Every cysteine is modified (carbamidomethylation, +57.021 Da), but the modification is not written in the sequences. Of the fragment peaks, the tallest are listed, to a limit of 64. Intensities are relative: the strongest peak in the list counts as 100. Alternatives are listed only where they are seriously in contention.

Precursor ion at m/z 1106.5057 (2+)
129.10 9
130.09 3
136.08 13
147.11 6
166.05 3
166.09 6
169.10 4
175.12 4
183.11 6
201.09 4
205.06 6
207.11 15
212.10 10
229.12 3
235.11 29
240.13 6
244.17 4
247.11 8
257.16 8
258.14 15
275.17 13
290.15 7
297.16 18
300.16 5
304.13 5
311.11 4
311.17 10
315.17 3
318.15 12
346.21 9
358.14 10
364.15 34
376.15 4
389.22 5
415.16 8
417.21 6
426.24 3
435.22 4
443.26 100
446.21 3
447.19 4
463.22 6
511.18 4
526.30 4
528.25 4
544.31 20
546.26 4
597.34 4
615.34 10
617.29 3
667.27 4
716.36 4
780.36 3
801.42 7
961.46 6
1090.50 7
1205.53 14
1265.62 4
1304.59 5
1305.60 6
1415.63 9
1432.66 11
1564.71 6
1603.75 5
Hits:
1. YAEVM[Oxidation]GIQVDECWATPAQK (prob. 0.99)
Mods: oxidation on M5
Molecular formula: C96H146N24O32S2
Theoretical neutral mass: 2210.9976 Da
Error: -0.4 ppm
Matched intensity: 81%
Cleavages seen: 16 of 18
Order taken from the database: Y1-A2, M5-G6
Ion assignments: y1-H2O (129.10), y1-NH3 (130.09), Y immonium (136.08), y1 (147.11), int(PA) (169.10), int(AE) (201.09), int(M[Oxidation]G) (205.06), a2 (207.11), int(EV) (229.12), b2 (235.11), int(VM[Oxidation]) (247.11), y2-H2O (257.16), y2-NH3 (258.14), y2 (275.17), int(PAQ) (297.16), int(AEV) (300.16), int(VM[Oxidation]G) (304.13), int(M[Oxidation]GI) (318.15), y3 (346.21), int(EVM[Oxidation]-H2O) (358.14), b3 (364.15), int(EVM[Oxidation]) (376.15), y4-NH3 (426.24), a4 (435.22), y4 (443.26), int(M[Oxidation]GIQ) (446.21), int(AEVM[Oxidation]) (447.19), b4 (463.22), y5-H2O (526.30), y5 (544.31), b5-CH4SO (546.26), y6-H2O (597.34), y6 (615.34), b6 (667.27), b7-CH4SO (716.36), b7 (780.36), y7 (801.42), y8 (961.46), y9 (1090.50), y10 (1205.53), y11 (1304.59), y12-NH3 (1415.63), y12 (1432.66)

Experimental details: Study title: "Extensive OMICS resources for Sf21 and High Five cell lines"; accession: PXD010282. Organisms in this study: Spodoptera frugiperda and Trichoplusia ni. Recorded for this sample: strain: Sf21; material: cells; extract: tryptic peptides, high pH reversed-phase prefractionated; method: MaxQuant Andromeda peak list, HCD FTMS. The sample was digested using trypsin. Where isotope peaks gave a fragment's charge, it was converted to its singly charged m/z.